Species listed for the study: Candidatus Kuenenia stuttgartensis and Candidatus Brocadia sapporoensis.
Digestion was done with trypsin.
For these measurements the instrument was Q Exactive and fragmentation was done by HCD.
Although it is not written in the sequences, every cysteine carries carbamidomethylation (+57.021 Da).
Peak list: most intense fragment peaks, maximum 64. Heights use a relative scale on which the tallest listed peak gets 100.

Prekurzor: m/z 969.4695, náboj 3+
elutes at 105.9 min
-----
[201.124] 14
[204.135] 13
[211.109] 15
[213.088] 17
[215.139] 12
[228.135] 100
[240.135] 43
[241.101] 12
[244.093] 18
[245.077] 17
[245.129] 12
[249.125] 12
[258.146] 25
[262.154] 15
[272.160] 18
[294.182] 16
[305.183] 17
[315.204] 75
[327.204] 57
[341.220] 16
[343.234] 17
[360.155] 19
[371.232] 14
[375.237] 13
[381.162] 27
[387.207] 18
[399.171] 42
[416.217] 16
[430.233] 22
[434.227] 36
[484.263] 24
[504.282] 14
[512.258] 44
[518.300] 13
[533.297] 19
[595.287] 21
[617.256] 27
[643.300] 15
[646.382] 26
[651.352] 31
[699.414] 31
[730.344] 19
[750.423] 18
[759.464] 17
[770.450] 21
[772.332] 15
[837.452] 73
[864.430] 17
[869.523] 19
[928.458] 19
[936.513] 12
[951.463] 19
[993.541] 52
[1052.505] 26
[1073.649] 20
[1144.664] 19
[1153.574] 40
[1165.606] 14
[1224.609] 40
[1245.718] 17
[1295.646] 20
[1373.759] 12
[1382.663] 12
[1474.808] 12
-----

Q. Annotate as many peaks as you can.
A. b3-H2O = 240.14; y2-NH3 = 245.13; b3 = 258.15; y2 = 262.15; int. SAI = 272.16; a4 = 343.23; int. PFD = 360.16; b4 = 371.23; y3 = 375.24; y4 = 504.28; b5 = 518.30; int. PFDQE = 617.26; y5 = 651.35; int. PFDQEI = 730.34; y6 = 750.42; y7 = 837.45; y8 = 936.51; y17^2+ = 951.46; y9 = 993.54; y10 = 1153.57; y11 = 1224.61; y12 = 1295.65

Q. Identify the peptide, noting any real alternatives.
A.
1. VSAIFPFDQEIYNSAACGVSVFEISR (confidence 90%)

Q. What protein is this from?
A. Similar to nickel insertase (AcsF) of CODH/ACS complex (acsF, Q1PYX5, Kuenenia stuttgartiensis), residues 210 to 235.

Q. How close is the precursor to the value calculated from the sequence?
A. That is an error of -3.1 ppm, since the calculated m/z is 969.4725.

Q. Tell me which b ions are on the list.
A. b3, b4 and b5.

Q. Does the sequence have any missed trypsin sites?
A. None were missed.